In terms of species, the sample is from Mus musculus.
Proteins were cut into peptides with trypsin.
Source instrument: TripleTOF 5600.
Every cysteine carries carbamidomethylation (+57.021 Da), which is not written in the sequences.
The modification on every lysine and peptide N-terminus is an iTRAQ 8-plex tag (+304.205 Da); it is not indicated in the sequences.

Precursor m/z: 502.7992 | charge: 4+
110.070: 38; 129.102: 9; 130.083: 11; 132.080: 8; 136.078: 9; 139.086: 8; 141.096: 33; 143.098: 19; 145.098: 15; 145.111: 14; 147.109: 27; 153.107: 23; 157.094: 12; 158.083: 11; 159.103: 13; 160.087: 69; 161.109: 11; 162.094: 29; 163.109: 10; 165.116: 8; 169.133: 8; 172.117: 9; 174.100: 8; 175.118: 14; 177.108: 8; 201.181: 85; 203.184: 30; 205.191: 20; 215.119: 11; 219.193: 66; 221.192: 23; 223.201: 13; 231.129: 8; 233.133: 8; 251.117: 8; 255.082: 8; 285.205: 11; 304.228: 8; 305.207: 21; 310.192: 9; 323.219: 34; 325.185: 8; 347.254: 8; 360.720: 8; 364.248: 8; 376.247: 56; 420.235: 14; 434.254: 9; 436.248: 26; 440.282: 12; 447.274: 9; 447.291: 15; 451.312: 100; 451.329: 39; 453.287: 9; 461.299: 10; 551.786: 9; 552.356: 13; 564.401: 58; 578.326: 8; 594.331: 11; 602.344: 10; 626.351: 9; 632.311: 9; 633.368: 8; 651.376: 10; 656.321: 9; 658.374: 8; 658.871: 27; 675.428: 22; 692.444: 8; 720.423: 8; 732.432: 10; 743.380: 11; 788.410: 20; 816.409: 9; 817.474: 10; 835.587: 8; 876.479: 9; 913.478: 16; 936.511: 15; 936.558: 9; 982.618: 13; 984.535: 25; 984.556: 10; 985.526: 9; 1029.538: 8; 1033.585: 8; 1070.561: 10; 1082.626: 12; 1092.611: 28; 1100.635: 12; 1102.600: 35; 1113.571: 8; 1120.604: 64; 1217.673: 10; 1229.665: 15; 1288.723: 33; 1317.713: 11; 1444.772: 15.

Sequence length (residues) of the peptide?
The peptide is 13 residues long.

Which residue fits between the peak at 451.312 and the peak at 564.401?
Gap: 113.089 | Match: leucine or isoleucine (L/I) | Residue mass: 113.084

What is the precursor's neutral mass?
First m/z − 1.00728, then × 4: 2007.168 Da.

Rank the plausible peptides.
AAGFERPSPVQLK (confidence 99%)

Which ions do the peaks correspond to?
325.19,int(PVQ)
376.25,b1+
447.29,b2+
451.31,y1+
564.40,y2+
633.37,b4-H2O+
651.38,b4+
658.87,b10++
675.43,y3-NH3+
936.51,b6+
1033.59,b7+
1092.61,a8+
1102.60,b8-H2O+
1120.60,b8+
1217.67,b9+
1444.77,b11+

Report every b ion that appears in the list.
b1, b2, b4, b6, b7, b8, b9, b10 and b11.

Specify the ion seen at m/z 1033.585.
What appears at m/z 1033.585 is b7+, namely the first 7 residues (AAGFERP), charge 1+.